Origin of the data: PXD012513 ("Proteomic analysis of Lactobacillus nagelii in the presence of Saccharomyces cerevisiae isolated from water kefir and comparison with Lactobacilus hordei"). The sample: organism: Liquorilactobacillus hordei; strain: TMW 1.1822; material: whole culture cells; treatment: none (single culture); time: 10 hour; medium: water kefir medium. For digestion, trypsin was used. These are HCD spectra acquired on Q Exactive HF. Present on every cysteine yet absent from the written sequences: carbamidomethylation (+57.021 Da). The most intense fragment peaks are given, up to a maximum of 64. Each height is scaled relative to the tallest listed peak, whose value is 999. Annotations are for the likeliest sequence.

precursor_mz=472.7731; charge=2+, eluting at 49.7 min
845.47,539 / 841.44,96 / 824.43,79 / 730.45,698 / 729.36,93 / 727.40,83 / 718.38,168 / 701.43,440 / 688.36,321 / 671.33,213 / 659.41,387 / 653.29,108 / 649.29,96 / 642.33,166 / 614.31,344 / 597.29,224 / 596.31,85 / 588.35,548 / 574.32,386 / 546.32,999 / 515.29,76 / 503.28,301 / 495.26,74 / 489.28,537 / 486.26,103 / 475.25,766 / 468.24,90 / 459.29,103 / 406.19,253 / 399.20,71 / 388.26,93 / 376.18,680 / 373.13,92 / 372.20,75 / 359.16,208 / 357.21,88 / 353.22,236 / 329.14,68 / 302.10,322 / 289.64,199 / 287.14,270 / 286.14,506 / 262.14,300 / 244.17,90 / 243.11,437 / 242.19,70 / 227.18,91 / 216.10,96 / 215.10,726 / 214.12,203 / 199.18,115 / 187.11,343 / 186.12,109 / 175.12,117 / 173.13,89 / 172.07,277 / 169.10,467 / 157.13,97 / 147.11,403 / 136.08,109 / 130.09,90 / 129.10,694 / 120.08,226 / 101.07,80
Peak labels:
- y1-H2O, 129.10
- y1-NH3, 130.09
- y1, 147.11
- a2, 187.11
- b2, 215.10
- internal SAG, 216.10
- y2-H2O, 242.19
- b3, 286.14
- internal SAGA, 287.14
- y8-NH3(2+), 357.21
- y4, 388.26
- y5, 459.29
- b5-H2O, 468.24
- b5, 486.26
- y6, 546.32
- b7-H2O, 596.31
- b7-NH3, 597.29
- b7, 614.31
- y7, 659.41
- y8, 730.45
- y9, 845.47
Proposed peptide: VN(deam)AISAGAIK
ID confidence: 99%
Mods: deamidation on N2
Error: -2.3 ppm
Bond coverage: 8 of 9
Measured neutral mass: 943.532 Da